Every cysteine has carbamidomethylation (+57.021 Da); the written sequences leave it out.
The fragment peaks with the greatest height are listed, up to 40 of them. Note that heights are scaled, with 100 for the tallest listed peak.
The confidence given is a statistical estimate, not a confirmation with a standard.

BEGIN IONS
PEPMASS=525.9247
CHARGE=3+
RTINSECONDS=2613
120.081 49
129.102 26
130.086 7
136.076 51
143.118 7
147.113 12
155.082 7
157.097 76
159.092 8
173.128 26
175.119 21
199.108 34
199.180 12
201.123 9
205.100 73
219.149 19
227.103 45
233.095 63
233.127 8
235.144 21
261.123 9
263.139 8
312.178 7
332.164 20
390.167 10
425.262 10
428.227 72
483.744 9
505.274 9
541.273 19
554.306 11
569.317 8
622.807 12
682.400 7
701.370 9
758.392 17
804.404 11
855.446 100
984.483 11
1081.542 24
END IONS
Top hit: TMVYPEPGFELHR
Posterior probability: 0.99
Modified residues: none; Formula: C72H106N18O20S; Monoisotopic mass: 1574.7551 Da; Precursor error: -1.8 ppm; Intensity explained: 75%; Cleavages seen: 11 of 12; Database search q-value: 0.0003
Peak annotations: immonium F at 120.081, immonium Y at 136.076, PG internal at 155.082, y1 at 175.119, PE-CO internal at 199.108, a2 at 205.100, PE internal at 227.103, b2 at 233.095, YP-CO internal at 233.127, VY-CO internal at 235.144, YP internal at 261.123, VY internal at 263.139, y2 at 312.178, b3 at 332.164, YPE internal at 390.167, y3 at 425.262, y7++ at 428.227, y8-H2O++ at 483.744, y9++ at 541.273, y4 at 554.306, y10++ at 622.807, y5 at 701.370, y6 at 758.392, y7 at 855.446, y8 at 984.483, y9 at 1081.542

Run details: The enzyme used for digestion was trypsin. The experiment used Q Exactive HF as its mass spectrometer.